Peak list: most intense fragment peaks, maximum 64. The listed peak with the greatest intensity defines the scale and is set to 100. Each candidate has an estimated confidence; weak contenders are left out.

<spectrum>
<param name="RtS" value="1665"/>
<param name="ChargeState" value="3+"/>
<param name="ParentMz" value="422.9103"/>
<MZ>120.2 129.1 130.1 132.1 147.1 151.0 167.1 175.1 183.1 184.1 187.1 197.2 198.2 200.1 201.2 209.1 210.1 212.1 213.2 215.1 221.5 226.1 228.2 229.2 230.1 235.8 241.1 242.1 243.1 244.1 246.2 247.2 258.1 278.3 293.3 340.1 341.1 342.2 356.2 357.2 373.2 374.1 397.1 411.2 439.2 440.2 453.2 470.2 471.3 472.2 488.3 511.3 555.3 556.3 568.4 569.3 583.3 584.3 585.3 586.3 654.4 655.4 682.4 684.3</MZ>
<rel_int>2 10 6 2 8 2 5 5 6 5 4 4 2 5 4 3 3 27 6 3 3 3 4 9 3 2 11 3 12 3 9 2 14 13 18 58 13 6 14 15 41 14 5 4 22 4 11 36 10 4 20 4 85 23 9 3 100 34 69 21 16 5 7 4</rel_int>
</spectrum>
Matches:
1) TRDPLVPNQVK | firm
Formula: C55H95N17O17
Monoisotopic mass: 1265.7092 Da
Precursor error: -0.1 ppm
Cleavages seen: 8 of 10
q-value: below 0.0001
Stretches of unproven order: T1-R2, N8-Q9
Fragment annotation: y1-H2O 129.1; y1 147.1; y2-H2O 228.2; y2-NH3 229.2; b2-NH3 241.1; y2 246.2; b2 258.1; y5^2 293.3; y3-H2O or b3-NH3 356.2; y3-NH3 357.2; b3 373.2; b4-NH3 453.2; b4 470.2; y4 488.3; b9^2 511.3; b5 or y10^2 583.3; y5 585.3; y5 13C 586.3; b6 682.4; y6 684.3

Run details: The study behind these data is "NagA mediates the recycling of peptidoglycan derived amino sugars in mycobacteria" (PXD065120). Sample species: Mycolicibacterium smegmatis. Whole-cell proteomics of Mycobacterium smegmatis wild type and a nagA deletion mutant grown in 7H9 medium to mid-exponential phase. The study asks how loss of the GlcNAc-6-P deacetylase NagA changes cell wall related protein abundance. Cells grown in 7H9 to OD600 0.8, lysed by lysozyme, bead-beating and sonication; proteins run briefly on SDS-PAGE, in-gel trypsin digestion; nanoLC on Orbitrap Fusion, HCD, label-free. Recorded for this sample: material: whole cells; medium: Middlebrook 7H9; time: mid-exponential phase (OD600 0.8); genotype: nagA deletion mutant. Protease used: trypsin. Acquisition was done on Orbitrap Fusion. Fragments were measured at unit resolution, so match them within 0.5 m/z.